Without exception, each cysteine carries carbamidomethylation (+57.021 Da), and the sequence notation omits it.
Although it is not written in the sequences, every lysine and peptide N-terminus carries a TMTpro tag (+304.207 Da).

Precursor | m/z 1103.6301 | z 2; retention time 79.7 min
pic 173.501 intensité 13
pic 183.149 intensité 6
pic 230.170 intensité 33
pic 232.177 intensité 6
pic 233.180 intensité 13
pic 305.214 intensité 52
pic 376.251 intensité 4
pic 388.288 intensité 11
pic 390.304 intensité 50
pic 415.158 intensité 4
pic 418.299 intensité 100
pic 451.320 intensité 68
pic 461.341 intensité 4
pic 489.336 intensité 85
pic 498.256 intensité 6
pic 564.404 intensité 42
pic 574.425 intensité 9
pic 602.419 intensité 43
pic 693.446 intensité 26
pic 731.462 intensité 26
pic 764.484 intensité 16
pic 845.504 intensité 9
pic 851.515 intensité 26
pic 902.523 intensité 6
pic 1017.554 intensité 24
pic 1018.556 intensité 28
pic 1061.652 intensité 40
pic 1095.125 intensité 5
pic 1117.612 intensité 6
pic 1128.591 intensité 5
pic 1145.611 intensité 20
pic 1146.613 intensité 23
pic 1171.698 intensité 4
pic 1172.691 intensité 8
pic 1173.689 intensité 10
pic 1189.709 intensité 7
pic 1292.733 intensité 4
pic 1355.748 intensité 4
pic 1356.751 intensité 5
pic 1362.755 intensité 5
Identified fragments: b1 = 418.299; b2 = 489.336; y1 = 451.320; cleaved tag = 305.214; a1 = 390.304; b3 = 602.419; y2 = 564.404; y7 = 1061.652; b7 iso1 = 1018.556; b4 = 731.462; y3 = 693.446; y5 = 851.515; b7 = 1017.554; b8 iso1 = 1146.613; b8 = 1145.611; y4 = 764.484; y8-NH3 iso1 = 1173.689; b5 = 845.504; a3 = 574.425; y8-NH3 = 1172.691; y8 = 1189.709; b6 = 902.523; a8 = 1117.612; int(PLSAE) = 498.256; b10 iso1 = 1356.751; precursor-NH3²⁺ = 1095.125; b8-NH3 = 1128.591; y8-H2O = 1171.698; b10 = 1355.748; int(NGDQ) = 415.158; a2 = 461.341
Suggested sequence: IAIENGDQPLSAELK
Confidence in the match: 0.99
Modified residues: only the fixed ones | Formula: C85[13C]14H166N20[15N]4O31 | Precursor error: -2.1 ppm | Explained intensity: 89% | Bonds covered: 13 of 14 | From protein: Son of sevenless homolog 1 (Drosophila) (Sos1, A6H9Q3) | Location: 661-675 | Taxon: Rattus norvegicus | Precursor neutral mass: 2205.246 Da

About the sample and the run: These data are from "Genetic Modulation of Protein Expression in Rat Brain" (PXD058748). The sample is from Rattus norvegicus. Protein cleavage by trypsin. The mass spectrometer used was Orbitrap Fusion, with HCD as the fragmentation method.